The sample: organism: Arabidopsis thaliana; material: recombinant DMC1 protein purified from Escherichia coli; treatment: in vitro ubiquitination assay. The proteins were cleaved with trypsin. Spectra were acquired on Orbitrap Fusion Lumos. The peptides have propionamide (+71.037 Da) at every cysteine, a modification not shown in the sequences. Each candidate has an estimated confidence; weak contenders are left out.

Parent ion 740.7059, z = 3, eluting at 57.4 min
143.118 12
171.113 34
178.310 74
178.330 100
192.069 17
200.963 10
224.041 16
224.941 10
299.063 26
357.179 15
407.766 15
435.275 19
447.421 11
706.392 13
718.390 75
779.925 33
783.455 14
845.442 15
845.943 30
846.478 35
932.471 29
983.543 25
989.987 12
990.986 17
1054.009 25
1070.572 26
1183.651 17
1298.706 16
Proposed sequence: LGADCMFLDISHKPADFIR
P(correct): 0.99
Modifications: only the fixed ones
Error: +4.1 ppm
Explained intensity: 58%
Precursor neutral mass: 2219.096 Da
Residues the ladder does not order: P14-D16, F17-R19
Fragment assignments:
a2	143.118
b2	171.113
b4	357.179
y3	435.275
y12++	706.392
y6	718.390
y13++	779.925
y14++	845.442
y14++ 13C	845.943
y7	846.478
y15++	932.471
y8	983.543
y16++	989.987
y18++	1054.009
y9	1070.572
y10	1183.651
y11	1298.706